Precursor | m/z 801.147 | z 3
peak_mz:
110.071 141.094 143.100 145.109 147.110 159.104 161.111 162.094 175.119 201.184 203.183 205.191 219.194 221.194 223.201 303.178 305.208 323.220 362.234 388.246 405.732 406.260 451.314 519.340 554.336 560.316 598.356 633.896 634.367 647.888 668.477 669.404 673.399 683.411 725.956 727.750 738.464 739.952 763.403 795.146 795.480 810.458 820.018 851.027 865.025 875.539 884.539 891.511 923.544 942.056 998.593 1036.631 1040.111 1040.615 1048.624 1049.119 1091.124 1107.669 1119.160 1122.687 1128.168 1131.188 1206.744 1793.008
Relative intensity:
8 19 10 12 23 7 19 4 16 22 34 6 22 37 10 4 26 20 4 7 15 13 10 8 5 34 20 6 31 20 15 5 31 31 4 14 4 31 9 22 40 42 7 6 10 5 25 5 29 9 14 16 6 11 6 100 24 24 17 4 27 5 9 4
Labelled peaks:
y1 +R 175.12
y3 +GA 303.18
y6 +GSL 560.32
y7 +L 673.40
y8 +H 810.46
y8^2 405.73
y9 +L 923.54
y10 +L 1036.63
y11 +A 1107.67
y11^2 554.34
y12 +V 1206.74
y13^2 +K[iTRAQ8plex] 820.02
y14^2 +E 884.54
y15^2 +D 942.06
y16^2 +L 998.59
b1 +[iTRAQ8plex]-T 406.26
b2 +L 519.34
b3 +D 634.37
b4 +E 763.40
b5^2 +K[iTRAQ8plex] 598.36
b6^2 +V 647.89
b7^2 +A 683.41
b8^2 +L 739.95
b10^2 +LH 865.03
y14-H2O^2 875.54
p-H2O^3 795.15
p-NH3^3 795.48
imm. H 110.07
Possible identities:
1. [iTRAQ8plex]-TLDEK[iTRAQ8plex]VALLHLGSLGAR	high, 99%
Molecular formula: C93[13C]14H185N29[15N]2O30; Calculated mass: 2400.4314 Da; Bond coverage: 13 of 16; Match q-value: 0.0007; Protein's organism: Phaeodactylum tricornutum; Measured neutral mass: 2400.419 Da; Residues whose order the peaks leave open: G12-L14, G15-A16

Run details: Sample organism: Phaeodactylum tricornutum. Recorded for this sample: material: cells. Digestion: trypsin. MS/MS acquired on LTQ Orbitrap Velos.